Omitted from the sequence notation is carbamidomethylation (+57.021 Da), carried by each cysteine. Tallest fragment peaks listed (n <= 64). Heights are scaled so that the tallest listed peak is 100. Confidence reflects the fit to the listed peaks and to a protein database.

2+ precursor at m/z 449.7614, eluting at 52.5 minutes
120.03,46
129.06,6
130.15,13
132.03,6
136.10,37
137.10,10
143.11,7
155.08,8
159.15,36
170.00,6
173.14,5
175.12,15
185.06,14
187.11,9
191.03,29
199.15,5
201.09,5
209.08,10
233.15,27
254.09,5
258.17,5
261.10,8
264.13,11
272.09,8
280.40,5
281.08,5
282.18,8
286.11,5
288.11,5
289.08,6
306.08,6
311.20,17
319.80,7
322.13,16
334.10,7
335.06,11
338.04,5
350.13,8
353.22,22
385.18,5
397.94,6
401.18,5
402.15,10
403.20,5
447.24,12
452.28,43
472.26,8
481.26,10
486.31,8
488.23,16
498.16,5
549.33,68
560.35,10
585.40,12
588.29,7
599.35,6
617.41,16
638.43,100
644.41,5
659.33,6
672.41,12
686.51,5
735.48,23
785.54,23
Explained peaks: F immonium at 120.03 | W immonium at 159.15 | y1 at 185.06 | a2 at 233.15 | b2 at 261.10 | y2-H2O at 264.13 | y2 at 282.18 | y3 at 353.22 | b3 at 447.24 | y4 at 452.28 | b5-H2O at 599.35 | b5 at 617.41 | y5 at 638.43 | y6 at 785.54
Candidates:
  LFWVAPR(+10)	very high, 99%
PTMs: a heavy SILAC label on R7
Molecular formula: C39[13C]6H65N7[15N]4O8
Cleavages seen: 6 of 6
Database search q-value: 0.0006
Protein: Mitotic checkpoint serine/threonine-protein kinase BUB1 beta (BUB1B, O60566)
Location: 780-786
Species: Homo sapiens
Neutral mass: 897.508 Da
Order not shown by the fragments: none

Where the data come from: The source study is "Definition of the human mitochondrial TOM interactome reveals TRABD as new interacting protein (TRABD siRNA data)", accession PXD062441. The sample under study is from Homo sapiens. Proteins were proteolysed with trypsin. Fragmentation by HCD; spectra measured on Orbitrap Ascend. Fragments were measured at unit resolution, so match them within 0.5 m/z.